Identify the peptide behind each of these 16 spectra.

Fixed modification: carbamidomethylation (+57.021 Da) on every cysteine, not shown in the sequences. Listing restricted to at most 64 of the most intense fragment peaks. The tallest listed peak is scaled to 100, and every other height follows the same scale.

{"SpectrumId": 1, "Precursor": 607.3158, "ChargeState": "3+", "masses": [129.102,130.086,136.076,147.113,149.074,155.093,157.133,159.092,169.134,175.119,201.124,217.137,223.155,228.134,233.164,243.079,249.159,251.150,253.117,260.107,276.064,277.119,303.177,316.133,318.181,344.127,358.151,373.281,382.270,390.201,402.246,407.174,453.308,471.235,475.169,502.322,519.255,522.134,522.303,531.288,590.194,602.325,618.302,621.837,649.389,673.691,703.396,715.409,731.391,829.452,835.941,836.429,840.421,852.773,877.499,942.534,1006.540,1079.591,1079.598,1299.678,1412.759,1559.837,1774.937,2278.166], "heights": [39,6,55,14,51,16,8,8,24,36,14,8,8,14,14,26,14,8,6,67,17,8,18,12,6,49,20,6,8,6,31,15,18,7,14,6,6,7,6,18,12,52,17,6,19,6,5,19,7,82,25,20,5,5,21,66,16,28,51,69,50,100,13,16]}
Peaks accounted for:
  147.113 y1 +K
  373.281 y3 +LL
  502.322 y4 +E
  649.389 y5 +F
  877.499 y7 +DL
  1006.540 y8 +E
  228.134 b2 +IN
  129.102 y1-H2O
  130.086 y1-NH3
Likeliest peptide: INKDDEVEDLFELLK, probability 90%
Mods: none | Formula: C81H130N18O29 | Bond coverage: 7 of 14 | From protein: Diphthine--ammonia ligase (NEMVEDRAFT_v1g238043, A7RG89) | Protein's organism: Nematostella vectensis | Observed mass: 1818.926 Da
Apparently also in the isolation window: MQFLGYHLNIAEVGAR, charge 3, m/z 606.98; its peaks: y1 175.119, b2 260.107, y3 303.177, y4 402.246, b3 407.174, y5 531.288, y6 602.325, y7 715.409, y8 829.452, y9 942.534, y10 1079.591, y12 1299.678, y13 1412.759, y14 1559.837

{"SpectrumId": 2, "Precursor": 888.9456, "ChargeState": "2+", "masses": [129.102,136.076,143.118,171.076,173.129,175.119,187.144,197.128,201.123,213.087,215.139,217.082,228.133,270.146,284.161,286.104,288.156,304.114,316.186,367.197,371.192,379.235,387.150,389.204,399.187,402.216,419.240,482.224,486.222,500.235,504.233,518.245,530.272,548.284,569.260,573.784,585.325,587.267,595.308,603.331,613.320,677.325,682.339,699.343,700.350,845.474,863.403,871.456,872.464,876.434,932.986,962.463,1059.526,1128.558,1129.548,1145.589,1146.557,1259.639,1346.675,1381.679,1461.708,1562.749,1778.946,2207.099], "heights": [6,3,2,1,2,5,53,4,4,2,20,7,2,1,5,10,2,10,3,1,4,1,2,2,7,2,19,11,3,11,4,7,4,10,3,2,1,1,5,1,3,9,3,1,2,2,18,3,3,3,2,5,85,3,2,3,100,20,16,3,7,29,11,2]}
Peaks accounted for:
  175.119 y1 +R
  419.240 y3 +PF
  548.284 y4 +E
  677.325 y5 +E
  863.403 y6 +W
  1059.526 y8 +PV
  530.272 y8^2
  1146.557 y9 +S
  573.784 y9^2
  1259.639 y10 +I
  1346.675 y11 +S
  1461.708 y12 +D
  1562.749 y13 +T
  215.139 b2 +TI
  316.186 b3 +T
  518.245 b5 +DS
  402.216 y3-NH3
  1128.558 y9-H2O
  197.128 b2-H2O
  500.235 b5-H2O
  613.320 b6-H2O
  700.350 b7-H2O
  187.144 a2
  173.129 internal-SI-CO
  201.123 internal-SI
  217.082 internal-TD
  270.146 internal-SIS-H2O
  284.161 internal-SPV
  286.104 internal-TDS-H2O
  288.156 internal-SIS
  304.114 internal-TDS
Likeliest peptide: TITDSISPVWEEPFR, probability 99%
Mods: none | Formula: C81H121N19O26 | Bond coverage: 11 of 14 | From protein: Uncharacterized protein (NEMVEDRAFT_v1g247335, A7STM9) | Protein's organism: Nematostella vectensis | Observed mass: 1775.877 Da

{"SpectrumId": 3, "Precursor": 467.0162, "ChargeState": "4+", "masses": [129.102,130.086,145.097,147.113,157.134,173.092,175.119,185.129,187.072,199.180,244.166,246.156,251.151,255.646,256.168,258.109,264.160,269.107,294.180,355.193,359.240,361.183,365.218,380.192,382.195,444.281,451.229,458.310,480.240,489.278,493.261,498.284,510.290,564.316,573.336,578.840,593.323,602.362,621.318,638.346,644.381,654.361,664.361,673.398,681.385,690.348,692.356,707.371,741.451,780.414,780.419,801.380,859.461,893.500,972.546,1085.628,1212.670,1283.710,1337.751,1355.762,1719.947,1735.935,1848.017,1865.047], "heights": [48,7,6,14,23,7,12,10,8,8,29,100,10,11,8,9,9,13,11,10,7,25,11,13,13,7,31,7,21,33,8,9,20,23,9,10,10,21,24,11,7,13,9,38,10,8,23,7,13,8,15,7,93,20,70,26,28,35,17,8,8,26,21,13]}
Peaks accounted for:
  175.119 y1 +R
  246.156 y2 +A
  361.183 y3 +D
  489.278 y4 +K
  602.362 y5 +L
  673.398 y6 +A
  859.461 y8 +GE
  972.546 y9 +L
  1085.628 y10 +L
  578.840 y11^2 +A
  1355.762 y13 +QA
  498.284 y14^3 +H
  510.290 b4
  255.646 b4^2
  638.346 b5 +Q
  355.193 b6^2 +A
  780.419 b7 +A
  893.500 b8 +L
  564.316 b16^3
  1337.751 y13-H2O
  493.261 b4-NH3
  621.318 b5-NH3
  692.356 b6-NH3
  382.195 b7-NH3^2
  1865.047 precursor
  157.134 internal-AL-CO
  185.129 internal-AL
  187.072 internal-GE
  256.168 internal-AAL
  258.109 internal-GEA
  269.107 internal-MH
Likeliest peptide: KLMHQAALLGEALKDAR, probability 99%
Mods: none | Formula: C81H141N25O23S | Bond coverage: 13 of 16 | From protein: thioredoxin-disulfide reductase (NADPH) (NEMVEDRAFT_v1g188544, A7SDH7) | Protein's organism: Nematostella vectensis | Observed mass: 1864.036 Da

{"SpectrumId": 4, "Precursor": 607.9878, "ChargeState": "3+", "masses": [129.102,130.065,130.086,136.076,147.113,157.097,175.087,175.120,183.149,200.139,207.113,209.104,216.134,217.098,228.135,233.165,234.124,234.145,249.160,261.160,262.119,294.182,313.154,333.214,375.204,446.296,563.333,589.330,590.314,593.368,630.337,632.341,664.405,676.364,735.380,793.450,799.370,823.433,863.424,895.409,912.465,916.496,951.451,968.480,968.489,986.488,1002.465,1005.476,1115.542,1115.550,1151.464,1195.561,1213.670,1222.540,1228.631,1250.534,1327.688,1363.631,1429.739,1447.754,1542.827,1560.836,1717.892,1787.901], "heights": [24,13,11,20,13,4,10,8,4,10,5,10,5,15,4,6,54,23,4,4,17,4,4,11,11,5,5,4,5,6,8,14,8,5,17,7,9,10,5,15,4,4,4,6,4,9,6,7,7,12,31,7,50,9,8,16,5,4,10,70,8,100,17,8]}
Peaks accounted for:
  147.113 y1 +K
  234.145 y2 +S
  333.214 y3 +V
  446.296 y4 +L
  593.368 y5 +F
  664.405 y6 +A
  793.450 y7 +E
  1447.754 y13
  1560.836 y14 +L
  262.119 b2 +NF
  375.204 b3 +L
  129.102 y1-H2O
  130.086 y1-NH3
  216.134 y2-H2O
  1429.739 y13-H2O
  1542.827 y14-H2O
  234.124 a2
  233.165 internal-FL-CO
  261.160 internal-FL
Likeliest peptide: NFLGREPSQEAFLVSK, probability 99%
Mods: none | Formula: C82H128N22O25 | Bond coverage: 9 of 15 | From protein: Peptidase M3A/M3B catalytic domain-containing protein (NEMVEDRAFT_v1g178888, A7RJZ8) | Protein's organism: Nematostella vectensis | Observed mass: 1820.942 Da

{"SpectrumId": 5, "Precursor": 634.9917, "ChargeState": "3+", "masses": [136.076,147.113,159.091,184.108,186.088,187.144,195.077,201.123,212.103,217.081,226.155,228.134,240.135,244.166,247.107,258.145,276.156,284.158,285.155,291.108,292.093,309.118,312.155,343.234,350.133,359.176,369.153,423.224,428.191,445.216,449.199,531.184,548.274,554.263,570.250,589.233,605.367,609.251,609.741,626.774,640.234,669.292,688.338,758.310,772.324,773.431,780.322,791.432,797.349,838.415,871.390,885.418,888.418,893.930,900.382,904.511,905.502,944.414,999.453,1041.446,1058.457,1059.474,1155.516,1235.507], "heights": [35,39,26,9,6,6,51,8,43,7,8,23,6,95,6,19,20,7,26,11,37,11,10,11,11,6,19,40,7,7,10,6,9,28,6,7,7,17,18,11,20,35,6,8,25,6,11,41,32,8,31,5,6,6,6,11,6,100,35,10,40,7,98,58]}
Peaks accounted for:
  147.113 y1 +K
  244.166 y2 +P
  343.234 y3 +V
  605.367 y5 +YV
  791.432 y7 +GE
  904.511 y8 +I
  838.415 y14^2
  228.134 b2 +VQ
  758.310 b6
  871.390 b7 +L
  999.453 b8 +Q
  226.155 y2-H2O
  893.930 y15-NH3^2
  350.133 internal-GEY
  449.199 internal-GEYV
  531.184 internal-YDHD
  136.076 imm. Y
Likeliest peptide: VQYDHDLQIGEYVVPK, probability 99%
Mods: none | Formula: C87H131N21O27 | Bond coverage: 9 of 15 | From protein: Uncharacterized protein (NEMVEDRAFT_v1g100737, A7S1E8) | Protein's organism: Nematostella vectensis | Observed mass: 1901.953 Da

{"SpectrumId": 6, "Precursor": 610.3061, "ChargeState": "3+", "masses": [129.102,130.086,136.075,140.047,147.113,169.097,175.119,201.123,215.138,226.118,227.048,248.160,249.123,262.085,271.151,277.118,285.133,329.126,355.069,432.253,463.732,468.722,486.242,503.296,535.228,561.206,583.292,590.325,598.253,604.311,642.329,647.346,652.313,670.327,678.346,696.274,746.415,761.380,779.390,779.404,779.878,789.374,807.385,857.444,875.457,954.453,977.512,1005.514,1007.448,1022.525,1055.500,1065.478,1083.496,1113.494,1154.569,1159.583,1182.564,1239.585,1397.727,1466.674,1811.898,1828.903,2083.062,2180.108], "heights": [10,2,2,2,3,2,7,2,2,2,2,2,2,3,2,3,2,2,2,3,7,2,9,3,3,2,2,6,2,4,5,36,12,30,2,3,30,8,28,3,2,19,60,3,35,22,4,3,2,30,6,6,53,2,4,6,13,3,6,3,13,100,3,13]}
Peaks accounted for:
  175.119 y1 +R
  432.253 y4 +SVA
  503.296 y5 +A
  590.325 y6 +S
  647.346 y7 +G
  746.415 y8 +V
  875.457 y9 +E
  1022.525 y10 +F
  1159.583 y11 +H
  779.878 y16^2
  271.151 b2 +NR
  486.242 b5 +GSA
  583.292 b6 +P
  670.327 b7 +S
  807.385 b8 +H
  954.453 b9 +F
  1083.496 b10 +E
  1182.564 b11 +V
  1239.585 b12 +G
  857.444 y9-H2O
  652.313 b7-H2O
  789.374 b8-H2O
  468.722 b9-H2O^2
  1065.478 b10-H2O
  1466.674 b15-H2O
  642.329 a7
  779.390 a8
  1055.500 a10
  1154.569 a11
  1828.903 precursor
  169.097 internal-AP
  249.123 internal-FE-CO
  277.118 internal-FE
  285.133 internal-HF
Likeliest peptide: NRGSAPSHFEVGSASVAR, probability 95%
Mods: none | Formula: C76H121N27O26 | Bond coverage: 12 of 17 | From protein: 40S ribosomal protein S19 (NEMVEDRAFT_v1g172396, A7SN77) | Protein's organism: Nematostella vectensis | Observed mass: 1827.896 Da

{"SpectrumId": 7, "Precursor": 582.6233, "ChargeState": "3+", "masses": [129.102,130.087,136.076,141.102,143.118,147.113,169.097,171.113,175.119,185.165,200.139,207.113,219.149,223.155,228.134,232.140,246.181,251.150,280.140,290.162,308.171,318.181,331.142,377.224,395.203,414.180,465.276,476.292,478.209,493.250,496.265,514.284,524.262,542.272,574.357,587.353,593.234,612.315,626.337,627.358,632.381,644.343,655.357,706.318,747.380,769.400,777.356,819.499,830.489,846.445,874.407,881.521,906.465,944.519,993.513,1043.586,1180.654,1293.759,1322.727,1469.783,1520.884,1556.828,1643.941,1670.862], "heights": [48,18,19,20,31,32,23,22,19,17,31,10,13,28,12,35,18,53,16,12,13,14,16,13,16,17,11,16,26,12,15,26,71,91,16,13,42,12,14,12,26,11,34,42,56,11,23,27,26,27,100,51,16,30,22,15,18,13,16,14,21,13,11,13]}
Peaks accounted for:
  175.119 y1 +R
  232.140 y2 +G
  478.209 y4 +MD
  593.234 y5 +D
  706.318 y6 +L
  777.356 y7 +A
  874.407 y8 +P
  644.343 b6
  626.337 b6-H2O
  185.165 a2
  331.142 internal-ICG
Likeliest peptide: VICGLTVEPALDMDGR, probability 99%
Mods: only the fixed ones | Formula: C73H124N20O25S2 | Bond coverage: 8 of 15 | Observed mass: 1744.848 Da

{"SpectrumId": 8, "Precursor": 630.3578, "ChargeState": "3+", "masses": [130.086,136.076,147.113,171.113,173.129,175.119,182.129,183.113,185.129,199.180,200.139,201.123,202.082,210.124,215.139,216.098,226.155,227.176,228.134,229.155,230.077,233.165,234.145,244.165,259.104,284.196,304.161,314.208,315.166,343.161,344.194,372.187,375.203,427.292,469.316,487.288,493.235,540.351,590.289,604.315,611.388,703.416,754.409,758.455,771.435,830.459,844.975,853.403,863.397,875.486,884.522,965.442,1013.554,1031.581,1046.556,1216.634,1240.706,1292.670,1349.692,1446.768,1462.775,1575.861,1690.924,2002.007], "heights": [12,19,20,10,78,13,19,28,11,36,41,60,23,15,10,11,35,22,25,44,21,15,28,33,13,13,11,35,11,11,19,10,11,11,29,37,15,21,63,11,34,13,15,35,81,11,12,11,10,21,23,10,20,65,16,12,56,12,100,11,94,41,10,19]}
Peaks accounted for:
  147.113 y1 +K
  234.145 y2 +S
  1292.670 y12
  1349.692 y13 +G
  1462.775 y14 +I
  1575.861 y15 +L
  844.975 y16^2 +I
  201.123 b2 +SI
  314.208 b3 +I
  427.292 b4 +L
  130.086 y1-NH3
  183.113 b2-H2O
  173.129 a2
  284.196 internal-LIG
Likeliest peptide: SIILIGNDESGKTTLISK, probability 90%
Mods: none | Formula: C82H145N21O29 | Bond coverage: 7 of 17 | From protein: Dynein light intermediate chain (NEMVEDRAFT_v1g40628, A7RRH9) | Protein's organism: Nematostella vectensis | Observed mass: 1888.052 Da

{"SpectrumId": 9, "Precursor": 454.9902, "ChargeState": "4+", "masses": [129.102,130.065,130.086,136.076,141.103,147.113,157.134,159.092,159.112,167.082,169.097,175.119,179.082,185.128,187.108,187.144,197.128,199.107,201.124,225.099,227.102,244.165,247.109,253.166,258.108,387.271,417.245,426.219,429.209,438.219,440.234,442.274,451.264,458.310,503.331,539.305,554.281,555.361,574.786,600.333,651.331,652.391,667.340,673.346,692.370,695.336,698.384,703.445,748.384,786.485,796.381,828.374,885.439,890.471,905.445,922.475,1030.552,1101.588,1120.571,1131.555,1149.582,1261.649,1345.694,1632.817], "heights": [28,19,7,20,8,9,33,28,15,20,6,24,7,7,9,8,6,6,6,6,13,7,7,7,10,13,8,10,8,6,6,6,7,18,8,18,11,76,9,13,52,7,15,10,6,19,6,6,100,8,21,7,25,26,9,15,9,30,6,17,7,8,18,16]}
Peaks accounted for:
  175.119 y1 +R
  440.234 y4 +HGA
  554.281 y5 +N
  651.331 y6 +P
  748.384 y7 +P
  1632.817 y14
  185.128 b2 +AL
  1149.582 b10-NH3
  157.134 a2
  159.092 imm. W
Likeliest peptide: ALIRPMWSNPPNHGAR, probability 90%
Mods: none | Formula: C80H125N27O20S | Bond coverage: 6 of 15 | From protein: Aspartate aminotransferase (NEMVEDRAFT_v1g246662, A7SPW2) | Protein's organism: Nematostella vectensis | Observed mass: 1815.932 Da

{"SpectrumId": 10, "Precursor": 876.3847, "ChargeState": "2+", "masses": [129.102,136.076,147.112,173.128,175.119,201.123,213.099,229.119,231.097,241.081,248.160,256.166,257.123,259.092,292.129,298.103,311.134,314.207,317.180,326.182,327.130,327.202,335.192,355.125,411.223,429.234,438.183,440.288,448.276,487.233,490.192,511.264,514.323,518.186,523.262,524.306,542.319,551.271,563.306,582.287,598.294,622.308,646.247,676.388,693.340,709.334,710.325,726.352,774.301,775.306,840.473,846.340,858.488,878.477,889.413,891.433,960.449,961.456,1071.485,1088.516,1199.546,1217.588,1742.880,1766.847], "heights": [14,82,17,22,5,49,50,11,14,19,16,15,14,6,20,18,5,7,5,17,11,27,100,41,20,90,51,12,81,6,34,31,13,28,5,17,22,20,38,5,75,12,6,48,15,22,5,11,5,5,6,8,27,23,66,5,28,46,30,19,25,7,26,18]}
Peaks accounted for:
  213.099 y2 +HG
  326.182 y3 +L
  511.264 y5 +GQ
  598.294 y6 +S
  726.352 y7 +Q
  889.413 y8 +Y
  960.449 y9 +A
  1088.516 y10 +Q
  259.092 b2 +EE
  709.334 y7-NH3
  1071.485 y10-NH3
  1199.546 y11-NH3
  710.325 y13-NH3^2
  241.081 b2-H2O
  298.103 b3-H2O
  355.125 b4-H2O
  518.186 b5-H2O
  646.247 b6-H2O
  774.301 b7-H2O
  231.097 a2
  136.076 imm. Y
Likeliest peptide: EEGGYQQAYQSGQLHG, probability 99%
Mods: none | Formula: C74H106N22O28 | Bond coverage: 9 of 15 | From protein: T-complex protein 1 subunit alpha (NEMVEDRAFT_v1g109595, A7S924) | Protein's organism: Nematostella vectensis | Observed mass: 1750.755 Da

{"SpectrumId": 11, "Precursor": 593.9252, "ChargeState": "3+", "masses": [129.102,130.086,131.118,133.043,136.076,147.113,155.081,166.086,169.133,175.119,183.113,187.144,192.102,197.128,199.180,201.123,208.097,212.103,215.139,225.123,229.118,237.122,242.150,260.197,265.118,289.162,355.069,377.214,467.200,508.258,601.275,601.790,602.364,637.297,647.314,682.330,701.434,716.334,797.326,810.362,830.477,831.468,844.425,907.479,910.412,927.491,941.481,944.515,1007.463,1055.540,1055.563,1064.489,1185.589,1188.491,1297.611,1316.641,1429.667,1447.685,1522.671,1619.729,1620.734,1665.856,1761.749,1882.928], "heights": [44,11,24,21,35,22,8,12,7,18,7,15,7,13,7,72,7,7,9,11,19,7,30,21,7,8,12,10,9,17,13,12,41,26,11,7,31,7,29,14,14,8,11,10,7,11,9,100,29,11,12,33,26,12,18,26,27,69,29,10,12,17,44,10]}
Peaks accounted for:
  175.119 y1 +R
  377.214 y3 +TT
  508.258 y4 +M
  637.297 y5 +E
  797.326 y6 +C
  910.412 y7 +L
  1007.463 y8 +P
  1064.489 y9 +G
  601.275 y10^2 +H
  1522.671 y13 +TGY
  1619.729 y14 +P
  810.362 y14^2
  133.043 a1
  136.076 imm. Y
  1620.734 y14 isotope
Likeliest peptide: CPTGYHGPLCEMTTR, probability 99%
Mods: only the fixed ones | Formula: C73H114N22O24S3 | Bond coverage: 11 of 14 | Observed mass: 1778.754 Da

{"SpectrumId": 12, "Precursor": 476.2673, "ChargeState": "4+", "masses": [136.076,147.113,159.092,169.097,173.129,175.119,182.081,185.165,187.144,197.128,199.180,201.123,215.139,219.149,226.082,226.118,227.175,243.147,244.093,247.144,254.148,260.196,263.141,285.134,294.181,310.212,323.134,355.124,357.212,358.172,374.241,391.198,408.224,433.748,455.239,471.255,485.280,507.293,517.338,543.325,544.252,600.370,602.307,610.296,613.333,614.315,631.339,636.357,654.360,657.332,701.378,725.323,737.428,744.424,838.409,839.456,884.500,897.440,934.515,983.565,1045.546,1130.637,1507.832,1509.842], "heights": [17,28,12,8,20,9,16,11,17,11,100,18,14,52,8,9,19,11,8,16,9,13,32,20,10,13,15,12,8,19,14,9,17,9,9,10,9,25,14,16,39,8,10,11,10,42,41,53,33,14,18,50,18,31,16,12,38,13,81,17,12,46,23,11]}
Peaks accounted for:
  147.113 y1 +K
  260.196 y2 +L
  374.241 y3 +N
  631.339 y5 +QE
  744.424 y6 +L
  247.144 b2 +FV
  602.307 b5 +FHA
  701.378 b6 +V
  1045.546 b9 +KDT
  636.357 b11^2 +IL
  357.212 y3-NH3
  613.333 y5-H2O
  614.315 y5-NH3
  219.149 a2
  455.239 internal-VFHA
Likeliest peptide: FVFHAVKDTILQENLK, probability 99%
Mods: none | Formula: C89H140N22O24 | Bond coverage: 9 of 15 | From protein: Uncharacterized protein (NEMVEDRAFT_v1g234118, A7RKI8) | Protein's organism: Nematostella vectensis | Observed mass: 1901.040 Da

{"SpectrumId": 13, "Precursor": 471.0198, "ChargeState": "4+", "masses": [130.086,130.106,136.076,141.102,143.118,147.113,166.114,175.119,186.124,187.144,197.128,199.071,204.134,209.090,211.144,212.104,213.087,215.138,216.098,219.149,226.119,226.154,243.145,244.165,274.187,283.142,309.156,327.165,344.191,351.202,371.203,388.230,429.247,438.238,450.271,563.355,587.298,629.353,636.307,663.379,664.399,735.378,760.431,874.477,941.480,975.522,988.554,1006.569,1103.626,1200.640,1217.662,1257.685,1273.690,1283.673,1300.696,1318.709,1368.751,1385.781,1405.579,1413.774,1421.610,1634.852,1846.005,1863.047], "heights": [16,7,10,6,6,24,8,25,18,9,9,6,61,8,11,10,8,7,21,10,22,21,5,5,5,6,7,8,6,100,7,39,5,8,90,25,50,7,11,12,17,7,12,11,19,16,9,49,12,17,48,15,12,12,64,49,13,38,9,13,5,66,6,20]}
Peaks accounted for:
  147.113 y1 +K
  204.134 y2 +G
  351.202 y3 +F
  450.271 y4 +V
  563.355 y5 +L
  664.399 y6 +T
  216.098 b2 +TN
  344.191 b3 +K
  1006.569 b9
  1103.626 b10 +P
  1217.662 b11 +N
  1318.709 b12 +T
  130.086 y1-NH3
  186.124 y2-H2O
  760.431 y7-H2O
  429.247 y8-H2O^2
  199.071 b2-NH3
  327.165 b3-NH3
  988.554 b9-H2O
  1200.640 b11-NH3
  1300.696 b12-H2O
  1413.774 b13-H2O
  187.144 internal-TL-CO
  197.128 internal-TL-H2O
  212.104 internal-PN
  213.087 internal-PD
  215.138 internal-TL
  226.154 internal-KP
  243.145 internal-NK
  663.379 internal-PKPKPD
Likeliest peptide: TNKPKPKPDPNTLVFGK, probability 99%
Mods: none | Formula: C86H141N23O24 | Bond coverage: 10 of 16 | From protein: Branched-chain-amino-acid aminotransferase (v1g246094, A7SLW1) | Protein's organism: Nematostella vectensis | Observed mass: 1880.050 Da

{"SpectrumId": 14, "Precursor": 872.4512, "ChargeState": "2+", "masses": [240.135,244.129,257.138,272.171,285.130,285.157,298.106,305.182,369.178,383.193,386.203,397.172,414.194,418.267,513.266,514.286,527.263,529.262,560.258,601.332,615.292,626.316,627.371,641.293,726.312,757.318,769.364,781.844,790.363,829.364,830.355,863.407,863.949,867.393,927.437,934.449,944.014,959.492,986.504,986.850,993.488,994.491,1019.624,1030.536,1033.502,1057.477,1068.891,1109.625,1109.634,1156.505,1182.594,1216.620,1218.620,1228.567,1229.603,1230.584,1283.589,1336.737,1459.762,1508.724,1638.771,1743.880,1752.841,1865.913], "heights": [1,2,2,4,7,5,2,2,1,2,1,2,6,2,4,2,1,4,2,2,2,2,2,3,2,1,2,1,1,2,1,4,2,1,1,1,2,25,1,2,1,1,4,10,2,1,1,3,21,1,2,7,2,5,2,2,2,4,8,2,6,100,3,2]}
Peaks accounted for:
  305.182 y3 +TGK
  418.267 y4 +L
  1459.762 y14
  285.130 b2 +HF
  527.263 b4 +EI
  757.318 b6 +DD
  257.138 a2
  863.949 precursor-NH3^2
Likeliest peptide: HFEIDDSVNVAVLTGK, probability 90%
Mods: none | Formula: C77H122N20O26 | Bond coverage: 5 of 15 | From protein: Uncharacterized protein (NEMVEDRAFT_v1g175175, A7SWZ6) | Protein's organism: Nematostella vectensis | Observed mass: 1742.888 Da

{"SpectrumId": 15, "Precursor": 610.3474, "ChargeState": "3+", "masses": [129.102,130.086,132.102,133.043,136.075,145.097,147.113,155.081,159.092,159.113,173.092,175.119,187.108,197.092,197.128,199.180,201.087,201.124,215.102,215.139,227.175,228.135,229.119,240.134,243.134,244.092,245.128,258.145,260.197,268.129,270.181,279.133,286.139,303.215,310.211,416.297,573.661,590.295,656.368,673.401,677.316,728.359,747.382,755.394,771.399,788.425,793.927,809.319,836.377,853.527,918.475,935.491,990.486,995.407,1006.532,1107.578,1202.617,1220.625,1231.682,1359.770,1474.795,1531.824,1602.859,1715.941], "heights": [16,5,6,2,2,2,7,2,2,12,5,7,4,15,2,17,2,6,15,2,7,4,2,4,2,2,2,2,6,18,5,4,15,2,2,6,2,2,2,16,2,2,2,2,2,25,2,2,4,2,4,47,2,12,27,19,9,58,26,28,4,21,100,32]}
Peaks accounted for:
  175.119 y1 +R
  1231.682 y10
  1359.770 y11 +K
  1474.795 y12 +D
  1531.824 y13 +G
  1602.859 y14 +A
  1715.941 y15 +L
  227.175 b2 +IL
  199.180 a2
  244.092 internal-AGD
Likeliest peptide: ILAGDKPFITAEELRR, probability 90%
Mods: none | Formula: C82H137N23O24 | Bond coverage: 7 of 15 | Observed mass: 1828.020 Da

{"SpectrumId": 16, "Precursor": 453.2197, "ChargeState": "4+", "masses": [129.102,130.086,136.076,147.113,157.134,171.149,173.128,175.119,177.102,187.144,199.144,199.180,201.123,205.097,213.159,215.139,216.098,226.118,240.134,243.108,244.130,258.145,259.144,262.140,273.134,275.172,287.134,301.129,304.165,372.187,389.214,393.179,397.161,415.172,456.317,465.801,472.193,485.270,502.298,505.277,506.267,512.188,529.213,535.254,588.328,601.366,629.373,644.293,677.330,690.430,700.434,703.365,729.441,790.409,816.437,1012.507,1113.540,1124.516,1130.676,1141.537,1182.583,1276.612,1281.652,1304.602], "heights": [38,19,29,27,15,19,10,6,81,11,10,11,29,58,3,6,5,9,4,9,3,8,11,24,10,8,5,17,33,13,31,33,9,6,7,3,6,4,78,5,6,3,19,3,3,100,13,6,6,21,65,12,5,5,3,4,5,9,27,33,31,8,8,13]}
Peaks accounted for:
  147.113 y1 +K
  262.140 y2 +D
  393.179 y3 +M
  506.267 y4 +I
  535.254 y8^2
  1182.583 y9 +L
  1281.652 y10 +V
  301.129 b2 +HY
  415.172 b3 +N
  472.193 b4 +G
  529.213 b5 +G
  1141.537 b10
  1304.602 b11 +Y
  129.102 y1-H2O
  130.086 y1-NH3
  244.130 y2-H2O
  397.161 b3-H2O
  512.188 b5-NH3
  1124.516 b10-NH3
  644.293 b11-NH3^2
  273.134 a2
  1113.540 a10
  1276.612 a11
  136.076 imm. Y
Likeliest peptide: HYNGGVLRDEYIMDK, probability 99%
Mods: none | Formula: C79H120N22O25S | Bond coverage: 11 of 14 | From protein: Uncharacterized protein (NEMVEDRAFT_v1g247512, A7SUN8) | Protein's organism: Nematostella vectensis | Observed mass: 1808.850 Da

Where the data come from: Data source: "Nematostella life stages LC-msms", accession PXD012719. The sample under study is from Nematostella vectensis. The protease used was trypsin. Instrument | Q Exactive. The software merged each recognised isotope cluster into one peak at charge 1.